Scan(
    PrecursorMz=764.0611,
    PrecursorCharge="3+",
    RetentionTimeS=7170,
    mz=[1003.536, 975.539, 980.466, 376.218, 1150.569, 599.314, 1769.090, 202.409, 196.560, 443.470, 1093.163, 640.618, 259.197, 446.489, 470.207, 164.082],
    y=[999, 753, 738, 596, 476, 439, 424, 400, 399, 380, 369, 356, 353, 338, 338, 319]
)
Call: WRYPSLSLHGIEGAFAETGAK, highly likely, 90%
Modified residues: none; Molecular formula: C105H156N28O30; Calculated monoisotopic mass: 2289.1542 Da; Share of listed intensity explained: 52%; Cleavages seen: 5 of 20; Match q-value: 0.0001; Protein: Cytosolic non-specific dipeptidase (CNDP2, A0A671W6L7); Taxon: Sparus aurata; Precursor neutral mass: 2289.161 Da; Stretches of unproven order: W1-L8, E12-E17, T18-K21
Peak identities: y4 (376.218), b10++ (599.314), a8 (975.539), y10 (980.466), b8 (1003.536), y12 (1150.569)

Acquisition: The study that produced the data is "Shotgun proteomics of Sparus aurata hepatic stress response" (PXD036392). The sample was obtained from Sparus aurata. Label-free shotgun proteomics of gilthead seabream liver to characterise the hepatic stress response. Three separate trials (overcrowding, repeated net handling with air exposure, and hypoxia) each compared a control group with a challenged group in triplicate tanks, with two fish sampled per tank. Recorded for this sample: material: liver; trial: overcrowding; time: 54 days. Digestion enzyme: trypsin. Spectrometer: Q Exactive.